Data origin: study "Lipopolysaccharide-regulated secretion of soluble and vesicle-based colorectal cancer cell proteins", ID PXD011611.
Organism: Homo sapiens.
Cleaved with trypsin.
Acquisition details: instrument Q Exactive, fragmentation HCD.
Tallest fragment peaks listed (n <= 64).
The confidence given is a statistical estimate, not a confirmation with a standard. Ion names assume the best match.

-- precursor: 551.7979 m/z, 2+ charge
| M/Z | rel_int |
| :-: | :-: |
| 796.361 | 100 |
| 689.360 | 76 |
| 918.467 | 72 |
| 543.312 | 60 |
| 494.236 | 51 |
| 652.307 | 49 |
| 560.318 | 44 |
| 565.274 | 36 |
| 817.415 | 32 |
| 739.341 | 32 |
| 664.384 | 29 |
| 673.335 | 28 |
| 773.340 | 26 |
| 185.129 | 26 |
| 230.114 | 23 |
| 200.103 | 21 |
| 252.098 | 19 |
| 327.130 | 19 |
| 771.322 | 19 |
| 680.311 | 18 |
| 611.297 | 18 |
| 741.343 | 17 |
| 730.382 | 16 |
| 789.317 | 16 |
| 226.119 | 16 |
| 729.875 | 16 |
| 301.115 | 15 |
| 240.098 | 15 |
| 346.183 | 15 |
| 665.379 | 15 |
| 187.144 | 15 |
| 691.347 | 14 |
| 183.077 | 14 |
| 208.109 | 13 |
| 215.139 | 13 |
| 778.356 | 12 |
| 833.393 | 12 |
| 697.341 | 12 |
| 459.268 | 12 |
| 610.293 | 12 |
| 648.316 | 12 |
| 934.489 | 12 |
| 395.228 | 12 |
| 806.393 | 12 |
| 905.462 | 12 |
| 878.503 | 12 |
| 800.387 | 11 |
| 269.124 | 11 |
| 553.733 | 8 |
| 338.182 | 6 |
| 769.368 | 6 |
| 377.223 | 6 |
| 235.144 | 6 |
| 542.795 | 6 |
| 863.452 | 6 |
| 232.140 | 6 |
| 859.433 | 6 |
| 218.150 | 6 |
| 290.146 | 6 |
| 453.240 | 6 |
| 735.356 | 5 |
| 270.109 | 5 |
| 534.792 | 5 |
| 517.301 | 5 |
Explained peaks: 232.140 y2 +GR; 346.183 y3 +N; 459.268 y4 +I; 560.318 y5 +T; 689.360 y6 +E; 817.415 y7 +Q; 918.467 y8 +T; 185.129 b2 +AI; 800.387 y7-NH3; 542.795 p-H2O++
Proposed sequence: AITQETINGR
Match probability: 0.99
Chemical formula: C45H79N15O17 | Theoretical neutral mass: 1101.5778 Da | Mass error: +3.1 ppm | Explained intensity: 24% | Bond coverage: 7 of 9 | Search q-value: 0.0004 | Protein's organism: Homo sapiens | Measured neutral mass: 1101.581 Da | Stretches of unproven order: A1-I2, G9-R10